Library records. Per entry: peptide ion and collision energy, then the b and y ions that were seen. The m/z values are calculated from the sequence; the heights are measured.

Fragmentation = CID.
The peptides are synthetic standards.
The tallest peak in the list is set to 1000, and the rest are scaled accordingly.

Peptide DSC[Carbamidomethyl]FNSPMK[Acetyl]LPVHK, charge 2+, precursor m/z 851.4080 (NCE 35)
284.172 ... 110 <y2>
363.097 ... 40 <b3>
383.240 ... 20 <y3>
447.765 ... 10 <y7++>
480.293 ... 780 <y4>
496.292 ... 80 <y8++>
510.165 ... 60 <b4>
539.807 ... 10 <y9++>
555.223 ... 30 <b9++>
593.377 ... 390 <y5>
596.829 ... 50 <y10++>
624.208 ... 60 <b5>
660.292 ... 10 <b11++>
670.363 ... 160 <y11++>
709.826 ... 30 <b12++>
711.240 ... 230 <b6>
750.379 ... 140 <y12++>
763.482 ... 120 <y6>
778.355 ... 130 <b13++>
793.895 ... 470 <y13++>
808.293 ... 190 <b7>
894.523 ... 100 <y7>
939.333 ... 20 <b8>
991.576 ... 1000 <y8>
1078.608 ... 410 <y9>
1109.439 ... 180 <b9>
1192.651 ... 330 <y10>
1222.523 ... 360 <b10>
1319.576 ... 10 <b11>
1339.719 ... 100 <y11>
1418.644 ... 50 <b12>
1499.750 ... 30 <y12>
1555.703 ... 100 <b13>

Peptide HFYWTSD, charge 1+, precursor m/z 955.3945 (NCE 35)
285.135 ... 284 <b2>
322.124 ... 149 <y3>
448.198 ... 612 <b3>
508.204 ... 90 <y4>
634.277 ... 970 <b4>
671.267 ... 507 <y5>
735.325 ... 836 <b5>
818.336 ... 149 <y6>
822.357 ... 1000 <b6>

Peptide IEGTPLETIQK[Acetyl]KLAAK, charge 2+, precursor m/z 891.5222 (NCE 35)
289.187 ... 70 <y3>
300.155 ... 10 <b3>
401.203 ... 50 <b4>
402.271 ... 70 <y4>
471.311 ... 10 <y8++>
498.256 ... 10 <b5>
521.835 ... 10 <y9++>
530.366 ... 60 <y5>
586.356 ... 30 <y10++>
611.340 ... 30 <b6>
626.843 ... 10 <b11++>
642.898 ... 30 <y11++>
691.424 ... 1000 <y12++>
700.472 ... 100 <y6>
740.383 ... 40 <b7>
741.948 ... 60 <y13++>
747.432 ... 60 <b13++>
770.459 ... 600 <y14++>
782.951 ... 60 <b14++>
818.469 ... 40 <b15++>
828.530 ... 180 <y7>
834.980 ... 130 <y15++>
841.430 ... 20 <b8>
941.614 ... 150 <y8>
954.514 ... 40 <b9>
1042.662 ... 310 <y9>
1082.573 ... 30 <b10>
1171.704 ... 220 <y10>
1252.678 ... 40 <b11>
1284.789 ... 50 <y11>
1380.773 ... 50 <b12>
1381.841 ... 620 <y12>
1493.857 ... 80 <b13>
1539.911 ... 40 <y14>
1564.895 ... 70 <b14>
1635.932 ... 50 <b15>

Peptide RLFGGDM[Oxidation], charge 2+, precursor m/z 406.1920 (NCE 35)
166.053 ... 530 <y1>
270.192 ... 540 <b2>
281.080 ... 250 <y2>
323.669 ... 40 <b6++>
338.102 ... 140 <y3>
395.123 ... 980 <y4>
417.261 ... 780 <b3>
474.282 ... 330 <b4>
531.304 ... 370 <b5>
542.192 ... 440 <y5>
646.331 ... 1000 <b6>

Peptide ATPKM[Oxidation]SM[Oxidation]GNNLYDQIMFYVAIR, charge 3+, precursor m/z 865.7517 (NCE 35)
270.145 ... 10 <b3>
288.203 ... 90 <y2>
359.240 ... 150 <y3>
390.175 ... 20 <b7++>
398.240 ... 20 <b4>
418.686 ... 10 <b8++>
450.244 ... 10 <y7++>
458.309 ... 140 <y4>
475.707 ... 40 <b9++>
532.729 ... 30 <b10++>
545.275 ... 40 <b5>
570.815 ... 80 <y9++>
589.271 ... 200 <b11++>
621.372 ... 370 <y5>
628.329 ... 50 <y10++>
632.307 ... 60 <b6>
670.802 ... 160 <b12++>
709.860 ... 90 <y11++>
728.316 ... 130 <b13++>
766.403 ... 150 <y12++>
768.440 ... 470 <y6>
779.343 ... 150 <b7>
792.345 ... 370 <b14++>
823.424 ... 140 <y13++>
836.364 ... 210 <b8>
848.887 ... 890 <b15++>
880.445 ... 30 <y14++>
899.481 ... 1000 <y7>
908.956 ... 90 <y15++>
914.407 ... 250 <b16++>
950.407 ... 90 <b9>
982.474 ... 50 <y16++>
987.942 ... 170 <b17++>
1012.565 ... 350 <y8>
1025.990 ... 70 <y17++>
1064.450 ... 70 <b10>
1069.473 ... 210 <b18++>
1099.508 ... 70 <y18++>
1119.007 ... 270 <b19++>
1140.623 ... 220 <y9>
1154.526 ... 270 <b20++>
1163.555 ... 30 <y19++>
1177.534 ... 130 <b11>
1211.068 ... 110 <b21++>
1212.081 ... 170 <y20++>
1255.650 ... 260 <y10>
1262.605 ... 30 <y21++>
1340.597 ... 60 <b12>
1418.714 ... 210 <y11>
1455.624 ... 40 <b13>
1531.798 ... 20 <y12>
1583.683 ... 40 <b14>

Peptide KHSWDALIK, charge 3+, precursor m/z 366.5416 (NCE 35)
130.602 ... 20 <y2++>
147.113 ... 252 <y1>
187.144 ... 162 <y3++>
222.663 ... 151 <y4++>
260.197 ... 565 <y2>
266.161 ... 101 <b2>
270.140 ... 283 <b4++>
280.176 ... 61 <y5++>
327.653 ... 465 <b5++>
353.193 ... 71 <b3>
373.281 ... 626 <y3>
416.732 ... 162 <y7++>
419.714 ... 273 <b7++>
444.318 ... 1000 <y4>
476.256 ... 172 <b8++>
485.261 ... 151 <y8++>
539.273 ... 40 <b4>
559.345 ... 727 <y5>
654.299 ... 30 <b5>
725.337 ... 40 <b6>
745.424 ... 20 <y6>
838.421 ... 151 <b7>

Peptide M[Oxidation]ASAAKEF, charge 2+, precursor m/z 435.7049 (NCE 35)
166.086 ... 354 <y1>
219.080 ... 729 <b2>
288.644 ... 62 <b6++>
295.129 ... 83 <y2>
306.112 ... 188 <b3>
353.165 ... 208 <b7++>
362.187 ... 146 <y7++>
377.149 ... 104 <b4>
423.224 ... 292 <y3>
448.186 ... 104 <b5>
494.261 ... 333 <y4>
565.298 ... 500 <y5>
576.281 ... 125 <b6>
652.330 ... 1000 <y6>
705.324 ... 438 <b7>
723.367 ... 125 <y7>

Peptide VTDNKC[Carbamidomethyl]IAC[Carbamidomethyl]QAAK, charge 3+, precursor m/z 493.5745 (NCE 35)
147.113 ... 10 <y1>
201.123 ... 810 <b2>
218.150 ... 40 <y2>
279.648 ... 10 <b5++>
289.187 ... 40 <y3>
316.150 ... 20 <b3>
324.660 ... 120 <y6++>
359.663 ... 70 <b6++>
381.202 ... 90 <y7++>
416.205 ... 360 <b7++>
417.246 ... 210 <y4>
430.193 ... 40 <b4>
451.724 ... 170 <b8++>
461.218 ... 90 <y8++>
531.739 ... 20 <b9++>
558.288 ... 40 <b5>
577.276 ... 360 <y5>
582.287 ... 80 <y10++>
595.768 ... 50 <b10++>
631.287 ... 200 <b11++>
639.800 ... 1000 <y11++>
648.313 ... 600 <y6>
666.805 ... 120 <b12++>
690.324 ... 380 <y12++>
718.319 ... 110 <b6>
761.397 ... 70 <y7>
831.403 ... 40 <b7>
902.440 ... 10 <b8>

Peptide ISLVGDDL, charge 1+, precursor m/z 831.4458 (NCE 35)
314.207 ... 160 <b3>
413.276 ... 480 <b4>
419.177 ... 90 <y4>
470.297 ... 130 <b5>
518.246 ... 1000 <y5>
585.324 ... 420 <b6>
631.330 ... 820 <y6>
700.351 ... 930 <b7>
718.362 ... 230 <y7>

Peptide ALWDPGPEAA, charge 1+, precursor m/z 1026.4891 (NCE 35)
387.187 ... 70 <y4>
444.209 ... 30 <y5>
541.262 ... 1000 <y6>
640.309 ... 110 <b6>
656.289 ... 330 <y7>
737.362 ... 30 <b7>
842.368 ... 80 <y8>
866.404 ... 150 <b8>
937.441 ... 630 <b9>
955.452 ... 30 <y9>